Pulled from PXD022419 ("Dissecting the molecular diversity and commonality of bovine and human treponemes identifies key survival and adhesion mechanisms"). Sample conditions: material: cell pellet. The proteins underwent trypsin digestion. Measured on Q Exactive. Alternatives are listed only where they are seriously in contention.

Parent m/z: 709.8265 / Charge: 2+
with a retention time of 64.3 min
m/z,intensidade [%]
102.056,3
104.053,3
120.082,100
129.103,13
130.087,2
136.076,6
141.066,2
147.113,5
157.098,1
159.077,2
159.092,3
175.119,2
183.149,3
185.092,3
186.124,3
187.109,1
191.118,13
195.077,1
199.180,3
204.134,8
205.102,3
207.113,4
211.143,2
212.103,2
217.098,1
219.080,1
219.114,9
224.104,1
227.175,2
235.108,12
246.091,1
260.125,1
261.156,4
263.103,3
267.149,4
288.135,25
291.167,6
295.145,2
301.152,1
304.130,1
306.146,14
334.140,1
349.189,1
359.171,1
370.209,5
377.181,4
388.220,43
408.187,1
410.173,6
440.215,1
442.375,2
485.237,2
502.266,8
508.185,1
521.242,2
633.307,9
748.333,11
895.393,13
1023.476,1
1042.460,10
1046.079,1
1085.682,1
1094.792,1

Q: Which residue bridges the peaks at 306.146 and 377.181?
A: Here the gap is 71.035, a match for alanine (A) with its residue mass of 71.037.

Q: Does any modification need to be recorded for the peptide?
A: No, none to report.

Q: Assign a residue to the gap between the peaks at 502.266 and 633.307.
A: Between the peaks lies a gap of 131.041, matching methionine (M), for which the residue mass is 131.040.

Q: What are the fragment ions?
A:
- 147.113: y1
- 204.134: y2
- 291.167: y3
- 388.220: y4
- 502.266: y5
- 633.307: y6
- 748.333: y7
- 895.393: y8
- 1042.460: y9
- 159.077: b2
- 306.146: b3
- 377.181: b4
- 129.103: y1-H2O
- 130.087: y1-NH3
- 186.124: y2-H2O
- 187.109: y2-NH3
- 370.209: y4-H2O
- 485.237: y5-NH3
- 141.066: b2-H2O
- 288.135: b3-H2O
- 359.171: b4-H2O
- 349.189: a4
- 157.098: PS-CO internal
- 185.092: PS internal
- 191.118: FA-CO internal
- 207.113: SF-CO internal
- 212.103: NP internal
- 217.098: SF-H2O internal
- 219.114: FA internal
- 235.108: SF internal
- 246.091: MN internal
- 263.103: FD internal
- 267.149: FF-CO internal
- 295.145: FF internal
- 410.173: FFD internal
- 508.185: FDMN internal
- 104.053: immonium M
- 120.082: immonium F

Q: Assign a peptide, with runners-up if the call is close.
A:
1. ASFAFFDMNPSGK (high)

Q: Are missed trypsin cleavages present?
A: None present.

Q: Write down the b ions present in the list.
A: b2, b3 and b4.

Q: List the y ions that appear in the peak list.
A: y1, y2, y3, y4, y5, y6, y7, y8 and y9.

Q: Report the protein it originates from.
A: ABC transporter ATP-binding protein (FUT82_03050, A0AAE6IRS6, Treponema phagedenis), residues 102 to 114 (other genes whose proteins hold it: 2).